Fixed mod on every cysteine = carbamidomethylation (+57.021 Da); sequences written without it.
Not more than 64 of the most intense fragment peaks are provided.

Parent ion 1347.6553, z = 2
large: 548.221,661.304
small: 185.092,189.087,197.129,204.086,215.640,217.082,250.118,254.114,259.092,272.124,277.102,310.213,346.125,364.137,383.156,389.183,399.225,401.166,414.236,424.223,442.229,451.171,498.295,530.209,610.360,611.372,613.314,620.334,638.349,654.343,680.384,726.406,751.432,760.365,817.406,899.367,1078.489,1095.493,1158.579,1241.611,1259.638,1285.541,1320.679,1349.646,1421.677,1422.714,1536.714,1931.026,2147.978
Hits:
* EAAGLPVLTENYYDPSTIVLPSSEE, probability 99%
PTMs: none; Mass error: +0.0 ppm; Bond coverage: 12 of 24; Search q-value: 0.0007; Source protein: NADH dehydrogenase [ubiquinone] 1 beta subcomplex subunit 11, mitochondrial (ndufb11, Q1LYN0); Observed mass: 2693.296 Da
Ions assigned:
- 185.092: internal-PS
- 189.087: internal-ST
- 197.129: internal-PV
- 217.082: internal-SE
- 254.114: b3-H2O+
- 259.092: y2-H2O+
- 272.124: b3+
- 277.102: y2+
- 310.213: internal-LPV
- 346.125: y3-H2O+
- 364.137: y3+
- 399.225: internal-PSTI
- 401.166: internal-DPST
- 414.236: a5+
- 424.223: b5-H2O+
- 442.229: b5+
- 451.171: y4+
- 530.209: y5-H2O+
- 548.221: y5+
- 611.372: internal-PSTIVL
- 620.334: b7-H2O+
- 638.349: b7+
- 654.343: internal-PVLTEN
- 661.304: y6+
- 751.432: b8+
- 760.365: y7+
- 1158.579: y11+
- 1241.611: b12-NH3+
- 1421.677: b13+
- 1536.714: b14+

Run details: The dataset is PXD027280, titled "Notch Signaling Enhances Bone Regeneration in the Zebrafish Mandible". This one is from Danio rerio. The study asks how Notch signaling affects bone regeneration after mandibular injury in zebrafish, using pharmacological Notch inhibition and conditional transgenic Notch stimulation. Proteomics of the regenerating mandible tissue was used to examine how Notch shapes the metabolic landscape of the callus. Sample conditions: material: regenerating mandible tissue. Proteins were cut into peptides with trypsin. Run on Q Exactive HF. These are deconvoluted peaks, so an ion of higher charge, the precursor included, can appear at its 1+ m/z.